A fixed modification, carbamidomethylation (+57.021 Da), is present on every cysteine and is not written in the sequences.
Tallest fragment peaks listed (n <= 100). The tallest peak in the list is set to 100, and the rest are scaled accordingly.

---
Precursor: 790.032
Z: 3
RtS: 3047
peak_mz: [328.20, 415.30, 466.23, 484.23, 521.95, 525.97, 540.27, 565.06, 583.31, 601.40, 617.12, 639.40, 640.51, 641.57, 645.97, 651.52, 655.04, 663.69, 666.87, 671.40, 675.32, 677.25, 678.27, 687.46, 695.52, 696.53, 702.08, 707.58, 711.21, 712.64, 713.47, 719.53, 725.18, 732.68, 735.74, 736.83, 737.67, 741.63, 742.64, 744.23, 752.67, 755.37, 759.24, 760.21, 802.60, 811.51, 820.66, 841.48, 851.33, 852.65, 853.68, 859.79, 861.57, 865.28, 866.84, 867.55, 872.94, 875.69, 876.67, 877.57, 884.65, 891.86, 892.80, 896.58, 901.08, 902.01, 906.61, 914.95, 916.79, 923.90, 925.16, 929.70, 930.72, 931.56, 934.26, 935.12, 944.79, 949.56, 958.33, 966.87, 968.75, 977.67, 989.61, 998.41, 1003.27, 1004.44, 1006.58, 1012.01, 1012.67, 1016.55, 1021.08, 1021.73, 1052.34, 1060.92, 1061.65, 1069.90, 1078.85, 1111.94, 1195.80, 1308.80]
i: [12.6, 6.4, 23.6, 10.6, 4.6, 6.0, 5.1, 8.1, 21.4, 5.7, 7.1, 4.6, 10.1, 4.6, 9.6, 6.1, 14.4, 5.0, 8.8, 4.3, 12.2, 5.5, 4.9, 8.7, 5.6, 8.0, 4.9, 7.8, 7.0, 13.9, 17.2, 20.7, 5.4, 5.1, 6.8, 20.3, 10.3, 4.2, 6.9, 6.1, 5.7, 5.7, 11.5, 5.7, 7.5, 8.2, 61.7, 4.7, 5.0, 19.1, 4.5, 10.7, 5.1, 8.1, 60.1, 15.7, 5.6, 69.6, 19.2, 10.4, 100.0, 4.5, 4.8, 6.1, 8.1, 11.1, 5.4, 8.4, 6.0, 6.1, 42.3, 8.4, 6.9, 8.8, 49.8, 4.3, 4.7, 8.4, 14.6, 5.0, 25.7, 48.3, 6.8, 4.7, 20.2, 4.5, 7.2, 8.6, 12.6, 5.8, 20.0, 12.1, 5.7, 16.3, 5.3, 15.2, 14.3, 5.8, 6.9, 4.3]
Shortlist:
1) [Formyl]-IADSSVQTDDEEGEGRYLVTR [0.85]
2) another sequence or form [0.15]
Modified residues: formylation on the N-terminus; Chemical formula: C97H154N28O41; Share of listed intensity explained: 43%; Backbone bonds with an ion: 9 of 20; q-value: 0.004; Protein match: Protein bassoon (Bsn, O88737); Residues: 2588-2608; Taxon: Mus musculus; Observed mass: 2367.074 Da; Residues the ladder does not order: I1-A2, T8-D9, E11-R16, Y17-R21
Interpreted peaks:
- 884.65: y15++
- 875.69: y15-H2O++
- 820.66: y14++
- 934.26: y16++
- 977.67: y17++
- 925.16: y16-H2O++
- 583.31: b6-H2O
- 719.53: y19+++
- 1021.08: y18++
- 655.04: y11++
- 1078.85: y19++
- 712.64: y12++
- 328.20: b3
- 859.79: b16++
- 484.23: b5-H2O
- 811.51: y14-H2O++
- 415.30: b4
- 651.52: y5
- 601.40: b6
- 1308.80: y11

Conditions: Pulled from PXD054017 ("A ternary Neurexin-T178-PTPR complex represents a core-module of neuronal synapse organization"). The study covers Mus musculus and Rattus norvegicus. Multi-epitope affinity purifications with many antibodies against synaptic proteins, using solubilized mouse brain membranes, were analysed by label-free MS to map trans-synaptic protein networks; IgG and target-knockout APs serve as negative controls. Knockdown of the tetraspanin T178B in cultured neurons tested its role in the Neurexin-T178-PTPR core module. Recorded for this sample: material: brain membrane fraction; treatment: affinity purification with anti-RTN4R; method: Orbitrap Elite, CID top10. Protein digestion was performed with trypsin. Fragment m/z values are accurate only to about 0.5.